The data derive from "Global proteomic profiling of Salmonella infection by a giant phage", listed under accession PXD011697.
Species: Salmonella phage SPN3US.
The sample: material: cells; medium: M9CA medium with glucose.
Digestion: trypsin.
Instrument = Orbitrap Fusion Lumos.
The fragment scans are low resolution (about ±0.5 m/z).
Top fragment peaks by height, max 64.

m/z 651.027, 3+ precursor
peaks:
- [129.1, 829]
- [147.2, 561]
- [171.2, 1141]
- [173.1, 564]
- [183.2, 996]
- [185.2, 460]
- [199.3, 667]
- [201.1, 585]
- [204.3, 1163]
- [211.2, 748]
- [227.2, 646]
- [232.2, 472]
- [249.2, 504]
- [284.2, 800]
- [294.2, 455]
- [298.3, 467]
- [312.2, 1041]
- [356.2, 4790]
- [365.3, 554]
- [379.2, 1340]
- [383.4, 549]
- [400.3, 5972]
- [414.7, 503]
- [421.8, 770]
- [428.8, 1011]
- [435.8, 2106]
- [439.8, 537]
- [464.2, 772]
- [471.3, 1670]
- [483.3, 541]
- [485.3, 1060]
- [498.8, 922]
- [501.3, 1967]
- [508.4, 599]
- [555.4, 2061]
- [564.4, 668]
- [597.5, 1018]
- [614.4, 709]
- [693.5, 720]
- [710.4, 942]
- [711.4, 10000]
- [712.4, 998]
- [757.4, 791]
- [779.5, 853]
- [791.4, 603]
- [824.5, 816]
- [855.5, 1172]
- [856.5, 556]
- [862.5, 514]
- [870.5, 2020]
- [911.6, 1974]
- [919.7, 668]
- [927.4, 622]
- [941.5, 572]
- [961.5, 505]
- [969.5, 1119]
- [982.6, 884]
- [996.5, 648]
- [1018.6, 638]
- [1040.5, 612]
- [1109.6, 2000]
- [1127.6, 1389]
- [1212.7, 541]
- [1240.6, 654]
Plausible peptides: {"LPDRVEC(+57.02)VASLPLTPVGK": "very strong"}
Modifications: carbamidomethylation on C7
Elemental formula: C86H147N23O26S
Share of listed intensity explained: 58%
Precursor neutral mass: 1950.059 Da
Assignments:
  129.1 y1-H2O
  147.2 y1
  183.2 a2
  204.3 y2
  211.2 b2
  298.3 a3
  400.3 y4
  435.8 b7 2+
  464.2 b4-H2O
  485.3 b8 2+
  501.3 y5
  555.4 b10-H2O 2+
  614.4 y6
  710.4 b6
  711.4 y7
  712.4 y7 M+1
  824.5 y8
  870.5 b7
  911.6 y9
  919.7 y17 2+
  969.5 b8
  982.6 y10
  1040.5 b9
  1109.6 b10-H2O
  1127.6 b10
  1240.6 b11